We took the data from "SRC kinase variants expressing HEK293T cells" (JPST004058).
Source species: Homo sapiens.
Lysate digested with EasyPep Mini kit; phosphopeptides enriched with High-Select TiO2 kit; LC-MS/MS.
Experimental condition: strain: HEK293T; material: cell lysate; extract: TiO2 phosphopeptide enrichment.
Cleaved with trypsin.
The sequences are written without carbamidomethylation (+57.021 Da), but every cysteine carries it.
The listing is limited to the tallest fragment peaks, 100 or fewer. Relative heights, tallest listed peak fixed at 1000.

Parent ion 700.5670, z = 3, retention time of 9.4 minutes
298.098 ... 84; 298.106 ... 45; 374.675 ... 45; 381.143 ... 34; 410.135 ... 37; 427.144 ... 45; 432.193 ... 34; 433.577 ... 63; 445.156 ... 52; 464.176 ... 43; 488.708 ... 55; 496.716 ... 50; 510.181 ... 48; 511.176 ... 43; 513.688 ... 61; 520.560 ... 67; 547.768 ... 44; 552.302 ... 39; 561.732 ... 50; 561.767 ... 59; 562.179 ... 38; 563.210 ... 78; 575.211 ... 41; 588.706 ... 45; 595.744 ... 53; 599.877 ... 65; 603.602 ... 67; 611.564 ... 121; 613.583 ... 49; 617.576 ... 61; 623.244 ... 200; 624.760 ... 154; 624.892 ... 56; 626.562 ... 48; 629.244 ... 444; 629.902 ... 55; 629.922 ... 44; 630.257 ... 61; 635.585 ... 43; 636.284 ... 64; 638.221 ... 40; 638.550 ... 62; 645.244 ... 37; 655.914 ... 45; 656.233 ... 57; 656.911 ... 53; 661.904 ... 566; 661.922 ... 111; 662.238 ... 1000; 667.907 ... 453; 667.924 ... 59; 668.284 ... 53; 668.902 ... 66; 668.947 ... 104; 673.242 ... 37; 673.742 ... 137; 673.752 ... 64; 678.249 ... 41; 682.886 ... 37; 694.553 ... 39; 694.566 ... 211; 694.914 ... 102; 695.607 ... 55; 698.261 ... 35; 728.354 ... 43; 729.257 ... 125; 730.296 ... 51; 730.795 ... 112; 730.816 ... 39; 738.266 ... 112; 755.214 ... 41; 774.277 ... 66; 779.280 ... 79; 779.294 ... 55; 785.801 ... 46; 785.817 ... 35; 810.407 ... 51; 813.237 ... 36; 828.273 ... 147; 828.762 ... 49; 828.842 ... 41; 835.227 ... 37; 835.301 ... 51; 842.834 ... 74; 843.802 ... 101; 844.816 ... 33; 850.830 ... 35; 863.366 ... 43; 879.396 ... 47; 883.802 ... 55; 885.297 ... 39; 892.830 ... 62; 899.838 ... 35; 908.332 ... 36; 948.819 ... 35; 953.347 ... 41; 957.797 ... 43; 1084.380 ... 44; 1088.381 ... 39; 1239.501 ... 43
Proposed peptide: EGEET[Phospho]EGS[Phospho]EEDDKENDK
How sure: high, 99%
Next best: n/a
PTMs: phosphorylation on T5 and phosphorylation on S8
Elemental formula: C74H116N20O47P2
Monoisotopic mass: 2098.6777 Da
Mass error: +0.7 ppm
Share of listed intensity explained: 21%
Bond coverage: 6 of 16
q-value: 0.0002
Measured neutral mass: 2098.679 Da
Annotation:
  298.106 b3-H2O
  374.675 y6 2+
  427.144 b4-H2O
  432.193 y7 2+
  445.156 b4
  496.716 y8 2+
  595.744 y10-H3PO4 2+
  638.550 y15 3+
  667.907 precursor-H3PO4 3+
  673.242 y11 2+
  694.566 precursor-H2O 3+
  729.257 y12-NH3 2+
  755.214 b6
  779.280 y13-H3PO4 2+
  828.273 y13 2+
  843.802 y14-H3PO4 2+
  863.366 y7
  883.802 y14-H2O 2+
  908.332 y15-H3PO4 2+
  948.819 y15-NH3 2+